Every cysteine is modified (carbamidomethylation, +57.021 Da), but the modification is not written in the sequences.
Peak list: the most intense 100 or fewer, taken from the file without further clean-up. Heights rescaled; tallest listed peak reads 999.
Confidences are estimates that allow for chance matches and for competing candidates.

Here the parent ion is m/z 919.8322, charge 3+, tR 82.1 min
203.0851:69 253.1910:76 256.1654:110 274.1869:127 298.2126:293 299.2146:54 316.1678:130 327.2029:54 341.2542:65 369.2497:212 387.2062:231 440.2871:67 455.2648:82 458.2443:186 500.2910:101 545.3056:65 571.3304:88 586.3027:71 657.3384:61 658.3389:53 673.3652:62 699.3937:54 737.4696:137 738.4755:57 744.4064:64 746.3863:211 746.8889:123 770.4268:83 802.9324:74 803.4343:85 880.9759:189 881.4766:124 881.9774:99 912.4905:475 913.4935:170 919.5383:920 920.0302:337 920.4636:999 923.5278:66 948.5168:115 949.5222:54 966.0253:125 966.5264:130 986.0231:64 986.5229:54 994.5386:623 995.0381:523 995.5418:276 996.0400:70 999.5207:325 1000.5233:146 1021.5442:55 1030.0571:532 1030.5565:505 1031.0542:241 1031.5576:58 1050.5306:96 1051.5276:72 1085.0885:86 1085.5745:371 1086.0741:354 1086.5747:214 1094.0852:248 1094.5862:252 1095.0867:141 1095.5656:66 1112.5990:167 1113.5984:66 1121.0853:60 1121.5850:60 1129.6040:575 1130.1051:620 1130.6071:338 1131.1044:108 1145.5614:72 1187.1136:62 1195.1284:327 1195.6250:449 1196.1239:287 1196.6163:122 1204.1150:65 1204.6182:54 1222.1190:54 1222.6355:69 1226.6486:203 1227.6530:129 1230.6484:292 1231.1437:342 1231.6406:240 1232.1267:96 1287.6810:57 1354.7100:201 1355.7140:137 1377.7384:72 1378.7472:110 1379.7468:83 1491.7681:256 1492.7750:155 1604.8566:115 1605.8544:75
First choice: LAIAMAQAGGIGVIHQNLSPAAQAAEVR
Reliability: very high
Formula: C119H201N37O36S; Calculated mass: 2756.4756 Da; Share of listed intensity explained: 77%; From protein: Inosine-5'-monophosphate dehydrogenase (guaB, A0A3G8M4B4); Observed mass: 2756.475 Da
Explained peaks:
int(AM) 203.0851
int(AIA) 256.1654
y2 274.1869
b3 298.2126
b3 13C 299.2146
int(IAM) 316.1678
int(GIGV) 327.2029
a4 341.2542
b4 369.2497
int(AIAM) 387.2062
b5 500.2910
y5 545.3056
b6 571.3304
y6 673.3652
b7 699.3937
y7 744.4064
y14²⁺ 746.3863
y14²⁺ 13C 746.8889
b8 770.4268
y15²⁺ 802.9324
y15²⁺ 13C 803.4343
y17²⁺ 880.9759
y17²⁺ 13C 881.4766
y17²⁺ 13C2 881.9774
y9 912.4905
y9 13C 913.4935
y19²⁺ 966.0253
y19²⁺ 13C 966.5264
y20-NH3²⁺ 986.0231
y20-NH3²⁺ 13C 986.5229
y20²⁺ 994.5386
y20²⁺ 13C 995.0381
y20²⁺ 13C2 995.5418
y20²⁺ 13C3 996.0400
y10 999.5207
y10 13C 1000.5233
y21-NH3²⁺ 1021.5442
y21²⁺ 1030.0571
y21²⁺ 13C 1030.5565
y21²⁺ 13C2 1031.0542
y21²⁺ 13C3 1031.5576
y22-H2O²⁺ 1085.0885
y22-NH3²⁺ 1085.5745
y22-NH3²⁺ 13C 1086.0741
y22-NH3²⁺ 13C2 1086.5747
y22²⁺ 1094.0852
y22²⁺ 13C 1094.5862
y22²⁺ 13C2 1095.0867
y11-NH3 1095.5656
y11 1112.5990
y11 13C 1113.5984
y23-NH3²⁺ 1121.0853
y23-NH3²⁺ 13C 1121.5850
y23²⁺ 1129.6040
y23²⁺ 13C 1130.1051
y23²⁺ 13C2 1130.6071
y23²⁺ 13C3 1131.1044
y24²⁺ 1195.1284
y24²⁺ 13C 1195.6250
y24²⁺ 13C2 1196.1239
y24²⁺ 13C3 1196.6163
y25-NH3²⁺ 1222.1190
y12 1226.6486
y12 13C 1227.6530
y25²⁺ 1230.6484
y25²⁺ 13C 1231.1437
y25²⁺ 13C2 1231.6406
y13 1354.7100
y13 13C 1355.7140
y14 1491.7681
y14 13C 1492.7750
y15 1604.8566
y15 13C 1605.8544

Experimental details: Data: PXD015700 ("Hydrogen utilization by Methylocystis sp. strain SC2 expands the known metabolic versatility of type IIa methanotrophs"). The origin of the sample is Methylocystis hydrogenophila. Experimental condition: strain: SC2; material: cells. Enzyme used for proteolysis: trypsin. Run on Q Exactive.